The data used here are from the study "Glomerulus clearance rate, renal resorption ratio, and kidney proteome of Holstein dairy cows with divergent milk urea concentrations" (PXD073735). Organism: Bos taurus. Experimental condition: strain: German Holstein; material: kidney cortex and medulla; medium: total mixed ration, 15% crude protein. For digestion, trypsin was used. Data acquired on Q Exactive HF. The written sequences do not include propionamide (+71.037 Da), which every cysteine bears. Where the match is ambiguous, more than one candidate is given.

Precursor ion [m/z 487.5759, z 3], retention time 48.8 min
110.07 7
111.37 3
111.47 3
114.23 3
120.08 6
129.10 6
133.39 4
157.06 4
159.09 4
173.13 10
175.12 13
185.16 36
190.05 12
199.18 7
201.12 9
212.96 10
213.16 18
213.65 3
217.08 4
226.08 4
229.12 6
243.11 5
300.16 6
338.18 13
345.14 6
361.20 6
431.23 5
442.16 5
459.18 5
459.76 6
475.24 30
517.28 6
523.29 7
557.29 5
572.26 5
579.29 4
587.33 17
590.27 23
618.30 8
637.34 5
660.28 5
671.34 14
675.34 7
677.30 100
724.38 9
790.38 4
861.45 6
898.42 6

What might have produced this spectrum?
LVTDQNISDNWR
Est. probability: 0.99

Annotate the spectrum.
* 159.09 = imm. W
* 173.13 = internal VT-CO
* 175.12 = y1
* 185.16 = a2
* 201.12 = internal VT
* 213.16 = b2
* 217.08 = internal TD
* 243.11 = internal QN
* 345.14 = internal TDQ
* 361.20 = y2
* 475.24 = y3
* 557.29 = b5
* 572.26 = y4-H2O
* 590.27 = y4
* 660.28 = y5-NH3
* 671.34 = b6
* 677.30 = y5
* 790.38 = y6

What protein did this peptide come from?
Low molecular weight phosphotyrosine protein phosphatase (LOC101903026, A0A3Q1N8V6), residues 30 to 41 (not unique: other genes encoding it, 1).